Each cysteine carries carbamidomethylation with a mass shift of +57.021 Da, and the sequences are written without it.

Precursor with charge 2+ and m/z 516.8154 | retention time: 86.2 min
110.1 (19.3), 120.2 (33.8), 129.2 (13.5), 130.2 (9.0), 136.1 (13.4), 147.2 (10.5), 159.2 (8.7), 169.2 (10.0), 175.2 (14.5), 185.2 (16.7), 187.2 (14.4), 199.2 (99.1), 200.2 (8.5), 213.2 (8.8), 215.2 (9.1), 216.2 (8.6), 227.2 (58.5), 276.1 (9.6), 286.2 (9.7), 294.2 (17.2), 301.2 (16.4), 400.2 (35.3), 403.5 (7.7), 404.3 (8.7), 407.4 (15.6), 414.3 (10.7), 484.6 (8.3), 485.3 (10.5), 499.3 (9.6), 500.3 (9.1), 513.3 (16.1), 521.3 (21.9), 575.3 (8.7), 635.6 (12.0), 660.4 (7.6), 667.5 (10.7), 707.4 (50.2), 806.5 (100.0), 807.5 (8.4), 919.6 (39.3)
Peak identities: 806.5 = y6+ | 199.2 = a2+ | 227.2 = b2+ | 707.4 = y5+ | 919.6 = y7+ | 120.2 = Imm-F | 521.3 = y4+ | 294.2 = y2+ | 407.4 = y3+ | 129.2 = y1-H2O+ | 147.2 = y1+ | 276.1 = y2-H2O+ | 159.2 = Imm-W | 807.5 = y6+ 13C | 403.5 = y6++
Suggested sequence: ILVWNIFK (firm, 99%)
Formula: C53H81N11O10
Precursor mass error: -0.5 ppm
Share of listed intensity explained: 62%
Observed mass: 1031.616 Da
Order taken from the database: none

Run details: This one is from Salmonella phage SPN3US. Sample details: material: cells; medium: M9CA medium with glucose. Protein digestion was performed with trypsin. The instrument used was Orbitrap Fusion Lumos. Fragment tolerance: 0.5 m/z.